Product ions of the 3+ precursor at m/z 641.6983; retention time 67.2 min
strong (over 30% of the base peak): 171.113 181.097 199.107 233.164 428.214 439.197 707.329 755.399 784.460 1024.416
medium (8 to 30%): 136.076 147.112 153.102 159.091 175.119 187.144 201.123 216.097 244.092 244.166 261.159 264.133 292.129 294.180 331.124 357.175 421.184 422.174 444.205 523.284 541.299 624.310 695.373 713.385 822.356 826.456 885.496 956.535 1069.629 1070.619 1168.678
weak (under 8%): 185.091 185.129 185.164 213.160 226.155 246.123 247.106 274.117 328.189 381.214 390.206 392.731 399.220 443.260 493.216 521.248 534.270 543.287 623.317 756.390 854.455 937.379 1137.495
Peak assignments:
y1: 147.112
y2: 244.166
y7: 784.460
y7++: 392.731
y8: 885.496
y8++: 443.260
y9: 956.535
y10: 1069.629
y11: 1168.678
b2: 199.107
b4: 399.220
b7: 755.399
b8: 854.455
y2-H2O: 226.155
b2-H2O: 181.097
b3-H2O: 294.180
b4-H2O: 381.214
b6-H2O: 624.310
a2: 171.113
internal SQD: 331.124
internal QDL: 357.175
internal PSDK: 428.214
internal ISQD: 444.205
internal PSDKL: 541.299
Proposed peptide: [+26.0157]-ATISQDLVLATPSDKLPK
Certainty: good, 85%
Runners-up: none of these - speculative, 15%
Theoretical neutral mass: 1922.0724 Da
Share of listed intensity explained: 43%
Backbone bonds with an ion: 9 of 17
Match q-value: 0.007
Observed mass: 1922.073 Da
Order not fixed by the main ion series: A1-T2, I3-S4, Q5-L7, P12-L16

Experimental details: Sample origin: Dreissena polymorpha. Peptides were generated by digestion with trypsin. The instrument used was Q Exactive HF.